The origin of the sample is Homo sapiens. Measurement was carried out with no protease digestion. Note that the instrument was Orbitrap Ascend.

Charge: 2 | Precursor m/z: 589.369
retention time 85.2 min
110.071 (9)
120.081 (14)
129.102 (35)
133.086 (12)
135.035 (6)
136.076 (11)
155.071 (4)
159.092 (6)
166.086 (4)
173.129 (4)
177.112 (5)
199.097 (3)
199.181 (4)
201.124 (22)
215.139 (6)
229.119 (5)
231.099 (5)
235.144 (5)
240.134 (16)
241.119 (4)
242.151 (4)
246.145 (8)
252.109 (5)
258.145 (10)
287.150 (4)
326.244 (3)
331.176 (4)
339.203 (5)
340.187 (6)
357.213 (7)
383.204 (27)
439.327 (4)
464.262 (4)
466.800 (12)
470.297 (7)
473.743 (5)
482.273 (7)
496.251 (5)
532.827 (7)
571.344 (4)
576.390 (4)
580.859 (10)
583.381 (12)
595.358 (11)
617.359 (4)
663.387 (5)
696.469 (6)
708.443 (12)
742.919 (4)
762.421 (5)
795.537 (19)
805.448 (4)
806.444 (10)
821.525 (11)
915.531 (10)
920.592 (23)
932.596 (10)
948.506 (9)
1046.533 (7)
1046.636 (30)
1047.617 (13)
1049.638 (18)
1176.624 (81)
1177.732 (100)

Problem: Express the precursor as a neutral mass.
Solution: The value is 1176.723 Da, the product of (m/z − 1.00728) and 2.

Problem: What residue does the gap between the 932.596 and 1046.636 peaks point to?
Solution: Gap of 114.040 observed, consistent with residue mass 114.043 for asparagine (N).

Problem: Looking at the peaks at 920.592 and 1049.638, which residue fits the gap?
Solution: The difference is 129.046, which corresponds to glutamate (E), residue mass 129.043.

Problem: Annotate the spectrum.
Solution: 1177.732 prec, 1046.636 b9, 383.204 y3, 920.592 y8, 795.537 b7, 1049.638 y9, 240.134 b2-H2O, 708.443 y6, 466.800 b8^2+, 583.381 b5, 595.358 y5, 821.525 y7, 580.859 prec-NH3^2+, 258.145 b2, 932.596 b8, 110.071 immonium H, 246.145 y2, 482.273 y4, 357.213 b3, 470.297 b4, 340.187 b3-NH3, 696.469 b6, 339.203 b3-H2O, 229.119 y2-NH3, 464.262 y4-H2O, 241.119 b2-NH3, 439.327 internal VLLL, 326.244 internal VLL

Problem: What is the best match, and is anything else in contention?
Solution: KEVLLLVHNL
Certainty: 0.99
Other candidates: nothing close

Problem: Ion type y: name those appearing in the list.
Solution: y2, y3, y4, y5, y6, y7, y8 and y9.

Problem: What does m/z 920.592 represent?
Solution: m/z 920.592 corresponds to y8, i.e. the last 8 residues (VLLLVHNL), charge 1+.

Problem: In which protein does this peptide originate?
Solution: Cell adhesion molecule CEACAM1 (CEACAM1, P13688), residues 49 to 58 (shared; other genes: 3).